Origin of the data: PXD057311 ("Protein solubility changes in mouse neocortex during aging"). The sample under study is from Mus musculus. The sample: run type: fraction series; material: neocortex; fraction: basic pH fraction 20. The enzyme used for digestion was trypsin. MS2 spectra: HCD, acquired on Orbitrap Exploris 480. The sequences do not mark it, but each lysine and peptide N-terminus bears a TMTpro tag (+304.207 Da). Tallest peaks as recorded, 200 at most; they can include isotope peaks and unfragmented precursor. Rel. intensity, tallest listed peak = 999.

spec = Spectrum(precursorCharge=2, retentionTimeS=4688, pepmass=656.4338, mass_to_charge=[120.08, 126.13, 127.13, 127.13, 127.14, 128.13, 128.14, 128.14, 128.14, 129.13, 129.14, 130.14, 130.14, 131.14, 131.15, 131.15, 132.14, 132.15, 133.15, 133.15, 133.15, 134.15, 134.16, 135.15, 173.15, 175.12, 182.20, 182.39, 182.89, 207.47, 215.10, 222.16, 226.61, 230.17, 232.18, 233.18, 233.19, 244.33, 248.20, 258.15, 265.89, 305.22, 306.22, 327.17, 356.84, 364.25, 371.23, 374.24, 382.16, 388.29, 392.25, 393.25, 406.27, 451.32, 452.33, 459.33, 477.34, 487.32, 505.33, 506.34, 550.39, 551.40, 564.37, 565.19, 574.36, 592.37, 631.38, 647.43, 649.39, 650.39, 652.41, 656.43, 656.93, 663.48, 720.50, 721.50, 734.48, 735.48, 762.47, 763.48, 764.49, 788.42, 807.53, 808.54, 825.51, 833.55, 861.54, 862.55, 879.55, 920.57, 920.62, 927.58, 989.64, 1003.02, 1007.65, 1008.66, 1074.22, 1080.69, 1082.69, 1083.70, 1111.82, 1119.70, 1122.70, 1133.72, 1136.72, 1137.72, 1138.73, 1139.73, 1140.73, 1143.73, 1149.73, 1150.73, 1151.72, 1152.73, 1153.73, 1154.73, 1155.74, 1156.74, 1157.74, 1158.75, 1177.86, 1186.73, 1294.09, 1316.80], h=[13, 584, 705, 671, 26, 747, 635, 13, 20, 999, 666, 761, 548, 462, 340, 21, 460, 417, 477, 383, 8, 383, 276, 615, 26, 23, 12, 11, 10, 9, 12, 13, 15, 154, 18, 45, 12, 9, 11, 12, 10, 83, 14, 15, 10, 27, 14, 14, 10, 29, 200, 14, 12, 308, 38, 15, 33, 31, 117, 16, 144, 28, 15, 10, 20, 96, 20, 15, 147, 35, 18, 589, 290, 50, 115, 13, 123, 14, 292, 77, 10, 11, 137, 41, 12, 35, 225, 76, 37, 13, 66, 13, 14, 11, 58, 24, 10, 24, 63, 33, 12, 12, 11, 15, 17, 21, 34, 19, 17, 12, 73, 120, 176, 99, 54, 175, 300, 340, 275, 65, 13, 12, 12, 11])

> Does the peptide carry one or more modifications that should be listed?
No, there is none to report.

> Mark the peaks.
y1 +K at 451.32, y2 +V at 550.39, y3 +L at 663.48, y4 +G at 720.50, y5 +S at 807.53, y6 +I at 920.62, b1 +S at 392.25, b2 +I at 505.33, b3 +S at 592.37, b4 +G at 649.39, b5 +L at 762.47, b6 +V at 861.54, b2-H2O at 487.32, b3-H2O at 574.36, b4-H2O at 631.38, a1 at 364.25, a2 at 477.34, a3 at 564.37, a5 at 734.48, a6 at 833.55, p-H2O^2 at 647.43, p^2 at 656.43, internal-ISG at 258.15, internal-ISGL at 371.23, tag ion at 305.22, tag reporter at 126.13, tag reporter at 127.13, tag reporter at 127.13, tag reporter at 127.14, tag reporter at 128.13, tag reporter at 128.14, tag reporter at 128.14, tag reporter at 128.14, tag reporter at 129.13, tag reporter at 129.14, tag reporter at 130.14, tag reporter at 130.14, tag reporter at 131.14, tag reporter at 131.15, tag reporter at 131.15, tag reporter at 132.14, tag reporter at 132.15, tag reporter at 133.15, tag reporter at 133.15, tag reporter at 133.15, tag reporter at 134.15, tag reporter at 134.16, tag reporter at 135.15, tag ion 13C at 306.22, b1 13C at 393.25, y1 13C at 452.33, b2 13C at 506.34, y2 13C at 551.40, b4 13C at 650.39, p^2 13C at 656.93, y4 13C at 721.50, a5 13C at 735.48, b5 13C at 763.48, y5 13C at 808.54, b6 13C at 862.55

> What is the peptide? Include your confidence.
SISGLVK
Chance of being right: 99%

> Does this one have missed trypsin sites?
The peptide contains none.

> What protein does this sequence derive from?
Katanin p80 WD40 repeat-containing subunit B1 (Katnb1, Q8BG40), residues 628 to 634.

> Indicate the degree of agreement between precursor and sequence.
Error in ppm: +8.5 (calculated m/z 656.4282).